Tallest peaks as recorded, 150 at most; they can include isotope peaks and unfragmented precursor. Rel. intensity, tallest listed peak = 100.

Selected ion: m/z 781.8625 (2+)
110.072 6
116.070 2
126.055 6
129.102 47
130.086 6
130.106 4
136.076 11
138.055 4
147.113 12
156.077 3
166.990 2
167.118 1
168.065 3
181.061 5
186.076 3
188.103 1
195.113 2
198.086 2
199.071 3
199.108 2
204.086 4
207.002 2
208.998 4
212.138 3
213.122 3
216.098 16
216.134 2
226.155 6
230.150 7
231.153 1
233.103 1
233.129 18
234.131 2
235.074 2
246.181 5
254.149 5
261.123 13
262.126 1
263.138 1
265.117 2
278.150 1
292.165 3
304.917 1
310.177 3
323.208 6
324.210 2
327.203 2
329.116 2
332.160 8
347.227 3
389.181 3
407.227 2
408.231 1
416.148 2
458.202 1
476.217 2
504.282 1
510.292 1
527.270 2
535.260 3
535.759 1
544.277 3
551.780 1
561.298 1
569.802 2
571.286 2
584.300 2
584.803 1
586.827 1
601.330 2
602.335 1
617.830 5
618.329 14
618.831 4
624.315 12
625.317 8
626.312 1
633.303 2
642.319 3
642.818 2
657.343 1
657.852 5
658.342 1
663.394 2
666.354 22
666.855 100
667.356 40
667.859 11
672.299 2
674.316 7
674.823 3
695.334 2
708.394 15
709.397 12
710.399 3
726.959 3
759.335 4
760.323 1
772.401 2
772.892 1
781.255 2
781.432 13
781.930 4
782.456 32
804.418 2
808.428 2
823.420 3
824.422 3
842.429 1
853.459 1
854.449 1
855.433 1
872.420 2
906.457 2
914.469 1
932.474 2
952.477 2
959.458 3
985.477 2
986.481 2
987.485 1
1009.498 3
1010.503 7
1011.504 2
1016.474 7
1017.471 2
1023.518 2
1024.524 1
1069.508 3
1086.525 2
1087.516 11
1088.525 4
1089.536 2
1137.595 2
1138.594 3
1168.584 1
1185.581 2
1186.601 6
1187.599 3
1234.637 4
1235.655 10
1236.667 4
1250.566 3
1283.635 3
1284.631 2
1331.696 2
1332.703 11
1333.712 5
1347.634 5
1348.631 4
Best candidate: SQPYAGSLSKQSM[Oxidation]Y, almost certain, 99%
Chemical formula: C67H103N17O24S
Mass error: +1.4 ppm
Bonds covered: 10 of 13
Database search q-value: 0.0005
Observed mass: 1561.710 Da
Stretches of unproven order: S1-Q2, K10-Q11, M13-Y14
Fragment matches: 136.076: Imm-Y, 188.103: a2, 198.086: b2-H2O, 199.071: b2-NH3, 216.098: b2, 265.117: y2-CH4SO, 329.116: y2, 416.148: y3, 458.202: b4-H2O, 476.217: b4, 535.260: y10-H2O^2+, 535.759: y10-H2O^2+ M+1, 642.319: y12-CH4SO^2+, 642.818: y12-CH4SO^2+ M+1, 672.299: y5, 674.316: y12^2+, 674.823: y12^2+ M+1, 695.334: y6-CH4SO, 759.335: y6, 872.420: y7, 952.477: y9-CH4SO, 959.458: y8, 1016.474: y9, 1017.471: y9 M+1, 1023.518: y10-CH4SO, 1024.524: y10-CH4SO M+1, 1069.508: y10-H2O, 1087.516: y10, 1088.525: y10 M+1, 1089.536: y10 M+2, 1250.566: y11, 1283.635: y12-CH4SO, 1284.631: y12-CH4SO M+1, 1347.634: y12, 1348.631: y12 M+1

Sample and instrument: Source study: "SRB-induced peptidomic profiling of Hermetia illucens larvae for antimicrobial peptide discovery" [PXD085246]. Organism: Hermetia illucens. Experimental condition: material: whole larvae; time: fifth-instar larvae, 24 h after challenge; treatment: untreated control; extract: 8 M urea lysate, ultrafiltration filtrate (peptides). No protease step here; the peptides were measured undigested. The instrument was Q Exactive HF-X, and the fragmentation method was HCD.